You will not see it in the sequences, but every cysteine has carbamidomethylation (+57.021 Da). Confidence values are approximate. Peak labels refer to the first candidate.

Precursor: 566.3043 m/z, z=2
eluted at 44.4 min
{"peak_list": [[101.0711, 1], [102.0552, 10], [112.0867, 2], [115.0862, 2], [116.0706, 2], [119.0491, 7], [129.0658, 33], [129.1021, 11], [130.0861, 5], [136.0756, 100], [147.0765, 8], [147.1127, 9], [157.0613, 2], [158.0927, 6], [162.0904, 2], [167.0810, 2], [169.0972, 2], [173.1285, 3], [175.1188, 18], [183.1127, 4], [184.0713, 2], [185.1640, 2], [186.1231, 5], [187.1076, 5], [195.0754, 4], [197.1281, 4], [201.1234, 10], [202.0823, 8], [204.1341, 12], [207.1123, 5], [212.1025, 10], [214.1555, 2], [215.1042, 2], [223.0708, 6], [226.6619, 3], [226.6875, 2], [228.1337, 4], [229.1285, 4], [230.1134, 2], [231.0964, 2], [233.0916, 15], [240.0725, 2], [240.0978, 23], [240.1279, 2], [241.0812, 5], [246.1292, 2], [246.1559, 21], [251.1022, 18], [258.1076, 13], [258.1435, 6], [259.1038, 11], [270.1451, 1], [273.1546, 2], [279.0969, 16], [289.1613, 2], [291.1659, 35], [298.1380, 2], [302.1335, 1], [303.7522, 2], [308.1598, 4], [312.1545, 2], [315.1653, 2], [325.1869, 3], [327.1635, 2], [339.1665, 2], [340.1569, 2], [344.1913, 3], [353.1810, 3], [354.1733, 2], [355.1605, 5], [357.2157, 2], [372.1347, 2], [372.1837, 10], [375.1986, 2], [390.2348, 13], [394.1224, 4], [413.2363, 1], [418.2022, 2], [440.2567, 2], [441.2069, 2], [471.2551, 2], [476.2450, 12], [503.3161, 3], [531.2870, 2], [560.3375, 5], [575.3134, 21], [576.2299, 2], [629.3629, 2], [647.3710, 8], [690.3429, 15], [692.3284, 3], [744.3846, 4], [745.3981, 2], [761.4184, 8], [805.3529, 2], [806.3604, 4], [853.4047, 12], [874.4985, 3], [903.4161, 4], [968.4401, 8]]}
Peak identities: 101.07 = imm(Q), 102.06 = a1, 129.10 = y1-H2O, 130.09 = y1-NH3, 147.11 = y1, 186.12 = y2-H2O, 187.11 = y2-NH3, 204.13 = y2, 230.11 = a2, 240.10 = b2-H2O, 241.08 = b2-NH3, 258.11 = b2, 258.14 = internal SGL, 259.10 = internal NSG, 273.15 = y3-H2O, 291.17 = y3, 315.17 = internal INS, 353.18 = b3-H2O, 357.22 = internal SGLV, 390.23 = y4, 503.32 = y5, 560.34 = y6, 629.36 = y7-H2O, 647.37 = y7, 744.38 = y8-NH3, 761.42 = y8, 874.50 = y9
Sequence: EQINSGLVSGK (secure, 99%)
Precursor error: +0.8 ppm
Share of listed intensity explained: 30%
Bond coverage: 9 of 10
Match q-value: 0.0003
Apparently also in the isolation window: YDYDVTEAR/2 at m/z 566.25, with 175.12 = y1, 246.16 = y2, 279.10 = b2, 375.20 = y3, 476.25 = y4, 575.31 = y5, 690.34 = y6, 853.40 = y7

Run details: The sample derives from Drosophila melanogaster. Conditions of this sample: extract: affinity pull-down. Proteins were digested with trypsin. Measured on Q Exactive (HCD).